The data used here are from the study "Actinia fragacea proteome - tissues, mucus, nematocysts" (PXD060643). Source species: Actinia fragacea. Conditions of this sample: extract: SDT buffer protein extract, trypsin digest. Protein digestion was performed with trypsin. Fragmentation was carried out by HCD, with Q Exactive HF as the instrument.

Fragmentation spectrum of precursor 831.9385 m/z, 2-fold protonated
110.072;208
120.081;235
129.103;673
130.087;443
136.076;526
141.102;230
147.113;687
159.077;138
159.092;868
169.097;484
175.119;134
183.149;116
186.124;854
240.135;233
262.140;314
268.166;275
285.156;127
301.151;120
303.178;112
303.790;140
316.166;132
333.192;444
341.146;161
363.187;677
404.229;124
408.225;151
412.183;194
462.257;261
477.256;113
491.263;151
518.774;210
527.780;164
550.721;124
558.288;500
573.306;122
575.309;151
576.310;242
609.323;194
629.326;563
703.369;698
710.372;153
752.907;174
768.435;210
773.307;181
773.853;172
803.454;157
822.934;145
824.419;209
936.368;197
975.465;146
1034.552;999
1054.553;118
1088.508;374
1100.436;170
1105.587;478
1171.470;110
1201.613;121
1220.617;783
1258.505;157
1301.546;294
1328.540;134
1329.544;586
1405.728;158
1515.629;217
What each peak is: 147.113 [y1 +K] | 262.140 [y2 +D] | 363.187 [y3 +T] | 462.257 [y4 +V] | 609.323 [y5 +F] | 710.372 [y6 +T] | 824.419 [y7 +N] | 1034.552 [y9 +PL] | 1105.587 [y10 +A] | 1220.617 [y11 +D] | 1405.728 [y12 +K[Carbamidomethyl]] | 703.369 [y12++] | 752.907 [y13++ +V] | 159.077 [b2 +AS] | 558.288 [b5 +VK[Carbamidomethyl]D] | 629.326 [b6 +A] | 477.256 [b9++ +PLN] | 1054.553 [b10 +T] | 527.780 [b10++] | 1201.613 [b11 +F] | 129.103 [y1-H2O] | 130.087 [y1-NH3] | 240.135 [b3-H2O] | 518.774 [b10-H2O++] | 822.934 [precursor-H2O++] | 141.102 [int(AP-CO)] | 169.097 [int(AP)] | 301.151 [int(K[Carbamidomethyl]D)] | 573.306 [int(PLNTF)] | 120.081 [Imm-F]
Ranking: {"ASVK[Carbamidomethyl]DAPLNTFVTDK": "90%"}
Elemental formula: C73H119N19O25; Matched intensity: 55%; Bond coverage: 12 of 14; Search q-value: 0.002; Protein: Uncharacterized protein LOC116294986 (LOC116294986, A0A6P8HTI4); Neutral mass: 1661.862 Da